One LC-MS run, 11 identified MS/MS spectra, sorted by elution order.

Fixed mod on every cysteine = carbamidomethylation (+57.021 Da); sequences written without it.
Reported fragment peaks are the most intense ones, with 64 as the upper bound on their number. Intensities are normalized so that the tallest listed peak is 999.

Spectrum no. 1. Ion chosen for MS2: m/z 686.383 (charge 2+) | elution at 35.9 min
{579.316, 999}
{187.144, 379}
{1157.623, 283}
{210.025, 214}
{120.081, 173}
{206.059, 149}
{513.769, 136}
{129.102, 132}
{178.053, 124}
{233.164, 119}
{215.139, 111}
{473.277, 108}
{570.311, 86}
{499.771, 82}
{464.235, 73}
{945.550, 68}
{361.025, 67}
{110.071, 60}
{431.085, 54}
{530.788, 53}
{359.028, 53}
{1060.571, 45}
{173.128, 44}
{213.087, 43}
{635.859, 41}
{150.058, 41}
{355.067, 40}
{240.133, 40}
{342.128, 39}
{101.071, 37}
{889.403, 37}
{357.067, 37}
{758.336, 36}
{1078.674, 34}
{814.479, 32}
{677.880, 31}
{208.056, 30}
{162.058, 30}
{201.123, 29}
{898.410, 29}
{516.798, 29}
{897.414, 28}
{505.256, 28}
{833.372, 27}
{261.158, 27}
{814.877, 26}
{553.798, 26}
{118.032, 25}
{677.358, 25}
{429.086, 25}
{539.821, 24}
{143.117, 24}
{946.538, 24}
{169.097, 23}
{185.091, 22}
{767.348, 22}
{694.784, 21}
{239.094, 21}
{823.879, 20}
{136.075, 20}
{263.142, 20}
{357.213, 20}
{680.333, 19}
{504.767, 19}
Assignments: y11^2 579.316, a2 187.144, y11 1157.623, b2 215.139, y9^2 473.277, y11-18^2 570.311, y9 945.550, y10^2 530.788, y10 1060.571, internal-PD 213.087, y12^2 635.859, imm Q 101.071, internal-PD-28 185.091
Candidates: {"TLPDGTKRSGQVL": "90%"}

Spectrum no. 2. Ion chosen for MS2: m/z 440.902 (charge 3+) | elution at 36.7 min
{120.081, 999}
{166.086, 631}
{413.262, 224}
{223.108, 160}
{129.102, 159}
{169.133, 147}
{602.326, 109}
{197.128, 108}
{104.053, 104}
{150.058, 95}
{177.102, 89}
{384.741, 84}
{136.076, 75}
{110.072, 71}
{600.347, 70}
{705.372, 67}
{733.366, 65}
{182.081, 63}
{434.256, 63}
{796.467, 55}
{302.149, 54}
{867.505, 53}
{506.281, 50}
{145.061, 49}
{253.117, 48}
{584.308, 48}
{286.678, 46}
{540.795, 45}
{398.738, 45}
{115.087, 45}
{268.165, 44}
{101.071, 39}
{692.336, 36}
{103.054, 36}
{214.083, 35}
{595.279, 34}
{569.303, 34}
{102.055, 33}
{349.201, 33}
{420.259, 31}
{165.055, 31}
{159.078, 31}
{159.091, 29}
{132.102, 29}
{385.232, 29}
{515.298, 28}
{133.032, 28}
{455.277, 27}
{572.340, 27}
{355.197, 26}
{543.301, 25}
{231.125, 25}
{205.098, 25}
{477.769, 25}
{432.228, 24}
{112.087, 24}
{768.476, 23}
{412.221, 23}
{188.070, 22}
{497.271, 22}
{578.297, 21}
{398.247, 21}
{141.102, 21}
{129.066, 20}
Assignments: imm F 120.081, y1 166.086, y2 223.108, internal-VP-28 169.133, internal-VP 197.128, b5 600.347, b8^2 434.256, b7 796.467, b8 867.505, b10^2 506.281, internal-SG 145.061, b11-18^2 540.795, b7^2 398.738, internal-PVA 268.165, b12-18^2 569.303, imm E 102.055, b6^2 349.201, internal-PVAS 355.197, y2-18 205.098, b9^2 477.769, imm R-17 112.087, a7 768.476, internal-PVASG 412.221
Candidates: {"SKREVPVASGSGF": "99%"}

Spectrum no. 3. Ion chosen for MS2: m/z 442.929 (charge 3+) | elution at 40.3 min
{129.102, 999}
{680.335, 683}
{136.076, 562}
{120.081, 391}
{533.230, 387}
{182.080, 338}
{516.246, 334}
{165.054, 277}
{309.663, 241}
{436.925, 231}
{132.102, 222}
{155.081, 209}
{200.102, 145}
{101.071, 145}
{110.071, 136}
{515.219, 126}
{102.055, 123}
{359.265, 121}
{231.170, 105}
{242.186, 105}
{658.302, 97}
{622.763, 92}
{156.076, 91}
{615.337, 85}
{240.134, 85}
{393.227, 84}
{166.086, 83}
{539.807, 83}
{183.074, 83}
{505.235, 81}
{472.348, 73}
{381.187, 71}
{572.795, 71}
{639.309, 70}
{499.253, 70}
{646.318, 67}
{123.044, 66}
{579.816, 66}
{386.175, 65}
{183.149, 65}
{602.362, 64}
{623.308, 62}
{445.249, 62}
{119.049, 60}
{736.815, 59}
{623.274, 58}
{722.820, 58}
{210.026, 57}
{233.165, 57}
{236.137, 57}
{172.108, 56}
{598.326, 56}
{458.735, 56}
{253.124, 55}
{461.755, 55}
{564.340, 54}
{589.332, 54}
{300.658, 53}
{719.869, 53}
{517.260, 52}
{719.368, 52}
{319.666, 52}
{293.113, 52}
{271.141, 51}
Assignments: prec-18^3 436.925, y1 132.102, b2 200.102, a1 101.071, imm E 102.055, y3 359.265, y2 231.170, b10-18^2 539.807, b2-17 183.074, y4 472.348, b4-18 381.187, b6-17 639.309, a2 172.108, y10^2 564.340, b11-18^2 589.332, b6-18^2 319.666, b3 271.141
Candidates: {"QAAQKEAQIKVL": "99%"}

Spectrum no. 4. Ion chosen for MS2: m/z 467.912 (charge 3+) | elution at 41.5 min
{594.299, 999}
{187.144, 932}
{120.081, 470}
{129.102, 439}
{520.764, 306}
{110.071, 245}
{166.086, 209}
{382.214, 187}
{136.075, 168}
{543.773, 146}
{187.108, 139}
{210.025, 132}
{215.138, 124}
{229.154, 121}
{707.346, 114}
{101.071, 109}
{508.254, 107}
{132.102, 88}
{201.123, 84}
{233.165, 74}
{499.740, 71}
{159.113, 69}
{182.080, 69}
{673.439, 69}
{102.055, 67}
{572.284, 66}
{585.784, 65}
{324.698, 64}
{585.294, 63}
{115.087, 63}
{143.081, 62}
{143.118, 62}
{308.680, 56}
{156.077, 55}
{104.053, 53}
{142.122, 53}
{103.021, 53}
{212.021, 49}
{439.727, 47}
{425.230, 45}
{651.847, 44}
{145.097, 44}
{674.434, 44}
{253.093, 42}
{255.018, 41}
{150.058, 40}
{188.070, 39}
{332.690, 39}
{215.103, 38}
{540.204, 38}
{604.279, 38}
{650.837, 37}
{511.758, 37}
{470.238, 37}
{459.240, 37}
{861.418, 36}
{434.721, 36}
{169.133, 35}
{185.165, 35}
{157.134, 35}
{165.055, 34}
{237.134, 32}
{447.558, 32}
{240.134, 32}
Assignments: y10^2 594.299, a2 187.144, imm F 120.081, imm H 110.071, y1 166.086, y6^2 382.214, y9^2 543.773, b2 215.138, y8^2 508.254, y8-17^2 499.740, y10-17^2 585.784, y5^2 324.698, y10-18^2 585.294, y7^2 439.727, internal-HD 253.093, y11^2 650.837, y7-17 861.418
Candidates: {"TITAHDDRGIRF": "99%"}

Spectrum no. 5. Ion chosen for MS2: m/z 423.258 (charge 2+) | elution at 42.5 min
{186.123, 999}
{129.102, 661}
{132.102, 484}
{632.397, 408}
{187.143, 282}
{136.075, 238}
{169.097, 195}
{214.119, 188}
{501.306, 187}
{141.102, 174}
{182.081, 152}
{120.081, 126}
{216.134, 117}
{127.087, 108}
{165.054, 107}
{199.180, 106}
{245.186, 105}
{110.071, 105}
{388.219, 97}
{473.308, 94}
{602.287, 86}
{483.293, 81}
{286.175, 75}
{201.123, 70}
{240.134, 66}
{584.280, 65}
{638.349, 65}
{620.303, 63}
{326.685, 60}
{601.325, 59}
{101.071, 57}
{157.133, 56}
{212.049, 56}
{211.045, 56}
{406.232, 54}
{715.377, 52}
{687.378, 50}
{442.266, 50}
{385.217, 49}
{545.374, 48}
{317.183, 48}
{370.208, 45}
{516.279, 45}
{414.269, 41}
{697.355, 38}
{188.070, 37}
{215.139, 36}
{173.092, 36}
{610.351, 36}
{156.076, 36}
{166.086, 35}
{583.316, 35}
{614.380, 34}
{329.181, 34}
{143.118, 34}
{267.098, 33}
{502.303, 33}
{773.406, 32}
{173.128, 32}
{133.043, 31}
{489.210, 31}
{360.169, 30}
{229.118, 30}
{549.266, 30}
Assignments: a2 186.123, y1 132.102, y6 632.397, b2 214.119, y2 245.186, internal-SKTA 388.219, internal-TAL 286.175, b6 601.325, internal-SKT 317.183, internal-KTAL 414.269, b6-18 583.316
Candidates: {"NVSKTALL": "95%"}

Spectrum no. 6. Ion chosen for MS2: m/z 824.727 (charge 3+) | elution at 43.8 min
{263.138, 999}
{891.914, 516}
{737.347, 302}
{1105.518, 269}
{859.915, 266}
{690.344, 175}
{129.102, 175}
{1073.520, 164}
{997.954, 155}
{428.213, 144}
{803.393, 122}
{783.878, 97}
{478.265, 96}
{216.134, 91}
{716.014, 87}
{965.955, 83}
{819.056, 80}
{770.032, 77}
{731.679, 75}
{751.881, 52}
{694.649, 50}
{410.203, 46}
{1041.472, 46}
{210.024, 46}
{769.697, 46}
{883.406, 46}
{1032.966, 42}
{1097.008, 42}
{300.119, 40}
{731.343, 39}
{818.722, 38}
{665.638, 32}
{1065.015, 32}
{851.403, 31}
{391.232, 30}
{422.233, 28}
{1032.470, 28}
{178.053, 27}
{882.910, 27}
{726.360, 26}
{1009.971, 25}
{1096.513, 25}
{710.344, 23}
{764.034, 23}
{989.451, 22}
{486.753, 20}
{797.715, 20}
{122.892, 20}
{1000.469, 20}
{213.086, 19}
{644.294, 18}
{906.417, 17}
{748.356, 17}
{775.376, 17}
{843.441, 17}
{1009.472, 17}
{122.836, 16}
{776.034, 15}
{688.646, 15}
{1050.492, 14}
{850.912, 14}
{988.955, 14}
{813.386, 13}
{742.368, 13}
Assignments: y2 263.138, b14^2 891.914, b18^2 1105.518, y6 690.344, b16^2 997.954, internal-PDSK 428.213, prec-64^3 803.393, b12^2 783.878, y4 478.265, internal-SK 216.134, prec-17^3 819.056, b17^2 1041.472, b14-17^2 883.406, b17-18^2+i 1032.966, b18-17^2 1097.008, internal-PDS 300.119, prec-18^3 818.722, y3 391.232, b6^2 422.233, b17-18^2 1032.470, b14-18^2 882.910, b11^2 726.360, b18-18^2 1096.513, b16-18^2+i 989.451, b7^2 486.753, y17^2 1000.469, internal-DP 213.086, y8 906.417, b16-18^2 988.955
Candidates: {"RRCKLEEM[+15.9949]GFKDTDPDSKPF": "90%"}

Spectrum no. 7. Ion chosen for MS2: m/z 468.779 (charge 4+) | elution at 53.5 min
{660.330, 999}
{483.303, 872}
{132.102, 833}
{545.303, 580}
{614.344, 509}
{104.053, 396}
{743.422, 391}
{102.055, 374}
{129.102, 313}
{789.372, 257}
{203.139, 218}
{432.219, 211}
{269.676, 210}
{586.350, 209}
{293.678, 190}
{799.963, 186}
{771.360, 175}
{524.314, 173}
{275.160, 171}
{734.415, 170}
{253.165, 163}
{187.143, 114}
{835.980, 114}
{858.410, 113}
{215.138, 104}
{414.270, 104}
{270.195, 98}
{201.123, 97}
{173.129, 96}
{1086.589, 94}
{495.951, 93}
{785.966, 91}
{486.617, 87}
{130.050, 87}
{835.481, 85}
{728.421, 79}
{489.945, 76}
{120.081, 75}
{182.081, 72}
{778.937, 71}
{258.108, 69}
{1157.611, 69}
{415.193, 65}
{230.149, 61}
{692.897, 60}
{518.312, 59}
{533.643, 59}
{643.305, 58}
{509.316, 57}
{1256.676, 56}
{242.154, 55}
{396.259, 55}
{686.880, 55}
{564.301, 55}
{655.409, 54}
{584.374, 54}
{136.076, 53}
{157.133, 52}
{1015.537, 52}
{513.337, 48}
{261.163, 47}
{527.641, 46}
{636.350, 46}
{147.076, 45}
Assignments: y1 132.102, b15^2 743.422, imm E 102.055, y2 203.139, b16^2 799.963, b15-18^2 734.415, a2 187.143, b17^2+i 835.980, b2 215.138, b4 414.270, b15^3 495.951, b17^2 835.481, b16^3 533.643, b4-18 396.259, b7 655.409, b6 584.374, b5 513.337, y13-17^2 636.350
Candidates: {"ITKAVAASKERSGVSLAAL": "99%"}

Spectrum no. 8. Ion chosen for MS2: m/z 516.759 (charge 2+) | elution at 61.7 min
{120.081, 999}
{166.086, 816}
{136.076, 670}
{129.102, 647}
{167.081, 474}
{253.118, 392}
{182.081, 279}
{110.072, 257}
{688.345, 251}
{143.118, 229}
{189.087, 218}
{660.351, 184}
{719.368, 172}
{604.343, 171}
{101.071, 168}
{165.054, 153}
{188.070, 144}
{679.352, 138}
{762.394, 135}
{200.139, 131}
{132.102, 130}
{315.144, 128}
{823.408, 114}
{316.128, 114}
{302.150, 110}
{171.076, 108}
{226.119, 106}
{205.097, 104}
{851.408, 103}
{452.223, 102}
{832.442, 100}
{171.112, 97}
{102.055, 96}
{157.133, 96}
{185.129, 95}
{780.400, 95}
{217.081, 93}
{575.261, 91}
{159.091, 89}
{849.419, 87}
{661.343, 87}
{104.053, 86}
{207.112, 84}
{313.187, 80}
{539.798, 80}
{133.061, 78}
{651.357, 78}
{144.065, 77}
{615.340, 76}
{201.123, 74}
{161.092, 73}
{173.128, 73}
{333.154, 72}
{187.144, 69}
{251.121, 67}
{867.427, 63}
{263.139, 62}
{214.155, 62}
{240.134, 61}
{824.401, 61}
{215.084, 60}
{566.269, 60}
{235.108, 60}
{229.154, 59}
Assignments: imm F 120.081, y1 166.086, y2 253.118, imm H 110.072, b8 679.352, b9-18 762.394, b5 452.223, b9 780.400, b10-18 849.419, b8-18 661.343, a8 651.357, b10 867.427, b3-18 240.134, b7 566.269, y2-18 235.108
Candidates: {"GSLGHGGLTSF": "99%"}

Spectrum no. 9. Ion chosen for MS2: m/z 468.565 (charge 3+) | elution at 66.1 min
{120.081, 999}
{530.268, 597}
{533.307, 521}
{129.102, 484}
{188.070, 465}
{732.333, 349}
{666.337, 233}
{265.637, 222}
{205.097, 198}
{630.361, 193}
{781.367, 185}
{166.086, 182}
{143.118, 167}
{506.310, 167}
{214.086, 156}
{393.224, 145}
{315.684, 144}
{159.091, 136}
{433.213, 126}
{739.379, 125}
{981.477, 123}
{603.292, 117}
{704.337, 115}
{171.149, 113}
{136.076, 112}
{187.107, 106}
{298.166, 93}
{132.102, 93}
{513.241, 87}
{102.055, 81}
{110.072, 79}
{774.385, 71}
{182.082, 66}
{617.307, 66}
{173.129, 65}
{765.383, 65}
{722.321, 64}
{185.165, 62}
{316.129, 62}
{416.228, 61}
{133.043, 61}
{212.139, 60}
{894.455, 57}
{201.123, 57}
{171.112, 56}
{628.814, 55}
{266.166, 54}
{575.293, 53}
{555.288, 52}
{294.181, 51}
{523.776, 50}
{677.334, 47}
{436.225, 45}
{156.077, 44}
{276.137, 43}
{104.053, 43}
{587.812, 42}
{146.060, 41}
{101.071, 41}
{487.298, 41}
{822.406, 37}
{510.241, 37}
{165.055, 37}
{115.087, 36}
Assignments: imm F 120.081, y5 666.337, y6 781.367, y1 166.086, y4 506.310, y3 393.224, y8 981.477, imm C(cam) 133.043, y7 894.455, y10^2 628.814, y9^2 555.288, imm M 104.053, b4 510.241
Candidates: {"FM[+15.9949]KSIDCIRAF": "99%"}

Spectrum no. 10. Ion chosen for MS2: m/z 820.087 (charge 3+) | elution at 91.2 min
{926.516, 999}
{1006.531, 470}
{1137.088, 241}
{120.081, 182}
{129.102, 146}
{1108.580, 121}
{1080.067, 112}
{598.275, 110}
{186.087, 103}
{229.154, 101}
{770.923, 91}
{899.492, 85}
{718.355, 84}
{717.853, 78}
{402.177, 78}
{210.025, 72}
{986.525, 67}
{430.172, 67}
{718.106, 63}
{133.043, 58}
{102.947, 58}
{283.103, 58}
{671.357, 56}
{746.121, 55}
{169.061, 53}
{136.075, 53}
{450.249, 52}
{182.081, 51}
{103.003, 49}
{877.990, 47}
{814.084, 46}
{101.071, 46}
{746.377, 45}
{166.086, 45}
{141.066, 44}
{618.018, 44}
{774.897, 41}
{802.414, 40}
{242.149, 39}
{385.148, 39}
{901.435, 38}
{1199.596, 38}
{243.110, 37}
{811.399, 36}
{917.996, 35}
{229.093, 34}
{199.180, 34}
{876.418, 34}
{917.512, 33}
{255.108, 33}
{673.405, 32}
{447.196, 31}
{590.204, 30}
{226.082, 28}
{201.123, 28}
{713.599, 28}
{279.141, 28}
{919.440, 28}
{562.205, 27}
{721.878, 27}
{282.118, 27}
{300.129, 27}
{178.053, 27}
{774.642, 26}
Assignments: y17^2 926.516, y18^2 1006.531, y21^2 1137.088, imm F 120.081, y20^2 1108.580, y19^2 1080.067, b2 186.087, y14^2 770.923, y8 899.492, y9 986.525, b5-17 430.172, imm C(cam) 133.043, b4-17 283.103, b2-17 169.061, y8^2 450.249, y16^2 877.990, prec-18^3 814.084, b3 243.110, y17-17^2 917.996, internal-NGG 229.093, y17-18^2 917.512, b5 447.196, b6-17 590.204, b3-17 226.082, internal-LS 201.123, b4-18 282.118, b4 300.129
Candidates: {"ANGGFCPITGERVLSPEAVRNTL": "90%"}

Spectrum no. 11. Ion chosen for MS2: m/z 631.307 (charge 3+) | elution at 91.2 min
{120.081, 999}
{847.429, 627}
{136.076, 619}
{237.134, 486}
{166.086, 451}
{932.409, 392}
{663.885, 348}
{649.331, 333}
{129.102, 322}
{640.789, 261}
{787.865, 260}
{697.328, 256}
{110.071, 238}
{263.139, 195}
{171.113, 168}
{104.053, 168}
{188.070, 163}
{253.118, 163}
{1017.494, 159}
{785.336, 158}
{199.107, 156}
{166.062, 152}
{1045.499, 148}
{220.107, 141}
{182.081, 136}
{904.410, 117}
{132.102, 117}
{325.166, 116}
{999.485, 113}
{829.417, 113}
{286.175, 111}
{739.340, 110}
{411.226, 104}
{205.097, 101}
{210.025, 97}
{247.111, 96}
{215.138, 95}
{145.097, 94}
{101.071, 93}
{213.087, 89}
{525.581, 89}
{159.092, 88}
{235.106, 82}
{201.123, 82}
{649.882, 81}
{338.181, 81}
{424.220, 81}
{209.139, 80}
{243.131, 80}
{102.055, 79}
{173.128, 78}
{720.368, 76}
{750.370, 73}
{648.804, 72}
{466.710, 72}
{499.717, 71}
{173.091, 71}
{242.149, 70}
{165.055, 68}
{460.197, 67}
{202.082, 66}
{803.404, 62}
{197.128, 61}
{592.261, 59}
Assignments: imm F 120.081, y7 847.429, imm Y 136.076, b8 932.409, y5 649.331, imm M 104.053, a9 1017.494, b7 785.336, b9 1045.499, y1 182.081, y5^2 325.166, y7-18 829.417, y2 338.181, y7^2 424.220, b13^2 720.368, y6 750.370, b8^2 466.710, b3^2 173.091, b4 460.197
Candidates: {"GMRDPPMFIPTPVDRY": "90%"}

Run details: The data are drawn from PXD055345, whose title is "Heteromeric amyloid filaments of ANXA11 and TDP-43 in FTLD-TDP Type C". Sampled organism(s): Homo sapiens. Experimental condition: material: prefrontal cortex, sarkosyl-insoluble filament extract; clinical group: FTLD-TDP type C; extract: sarkosyl-insoluble, chymotrypsin digest; fraction: 2. The protease used was chymotrypsin. Fragment spectra were generated by HCD and measured on Q Exactive Plus.